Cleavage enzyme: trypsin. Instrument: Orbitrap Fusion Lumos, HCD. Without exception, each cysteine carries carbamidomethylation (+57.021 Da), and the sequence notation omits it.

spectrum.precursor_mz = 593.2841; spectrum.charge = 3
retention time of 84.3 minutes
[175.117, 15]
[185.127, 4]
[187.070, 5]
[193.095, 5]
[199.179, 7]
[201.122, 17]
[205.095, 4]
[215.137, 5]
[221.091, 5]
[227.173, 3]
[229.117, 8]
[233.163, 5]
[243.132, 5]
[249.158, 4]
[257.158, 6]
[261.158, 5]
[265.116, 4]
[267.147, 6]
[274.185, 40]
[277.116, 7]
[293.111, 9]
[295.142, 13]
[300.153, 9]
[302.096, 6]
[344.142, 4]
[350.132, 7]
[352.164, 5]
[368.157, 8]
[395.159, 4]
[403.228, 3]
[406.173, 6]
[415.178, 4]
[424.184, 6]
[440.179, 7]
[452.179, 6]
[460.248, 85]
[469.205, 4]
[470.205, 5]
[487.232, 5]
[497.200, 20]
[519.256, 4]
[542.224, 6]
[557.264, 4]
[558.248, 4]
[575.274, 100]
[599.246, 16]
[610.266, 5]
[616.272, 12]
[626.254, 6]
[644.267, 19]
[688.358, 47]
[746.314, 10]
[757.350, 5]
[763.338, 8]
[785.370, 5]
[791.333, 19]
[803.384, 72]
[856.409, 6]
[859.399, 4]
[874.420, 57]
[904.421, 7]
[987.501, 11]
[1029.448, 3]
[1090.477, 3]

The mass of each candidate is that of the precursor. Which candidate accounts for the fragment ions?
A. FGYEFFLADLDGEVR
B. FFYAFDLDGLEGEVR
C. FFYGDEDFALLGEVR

A
Matching the b and y ions to the spectrum gives 16 for A, 9 for B and 5 for C.

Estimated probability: 99%
Matched peaks: y1 = 175.117, y2 = 274.185, y3 = 403.228, y4 = 460.248, y5 = 575.274, y6 = 688.358, y7 = 803.384, y8 = 874.420, y9 = 987.501, b2 = 205.095, b3 = 368.157, b4 = 497.200, b5 = 644.267, b6 = 791.333, b7 = 904.421, b9 = 1090.477, y2-NH3 = 257.158, y5-H2O = 557.264, y5-NH3 = 558.248, y7-H2O = 785.370, y8-H2O = 856.409, b5-H2O = 626.254, a4 = 469.205, a5 = 616.272, a6 = 763.338, internal LA = 185.127, internal AD = 187.070, internal GY-CO = 193.095, internal DL-CO = 201.122, internal GY = 221.091, internal DL = 229.117, internal FL-CO = 233.163, internal FL = 261.158, internal YE-CO = 265.116, internal FF-CO = 267.147, internal EF = 277.116, internal YE = 293.111, internal FF = 295.142, internal LAD = 300.153, internal DGE = 302.096, internal DLD = 344.142, internal GYE = 350.132, internal EFF-H2O = 406.173, internal ADLD = 415.178, internal EFF = 424.184, internal YEF = 440.179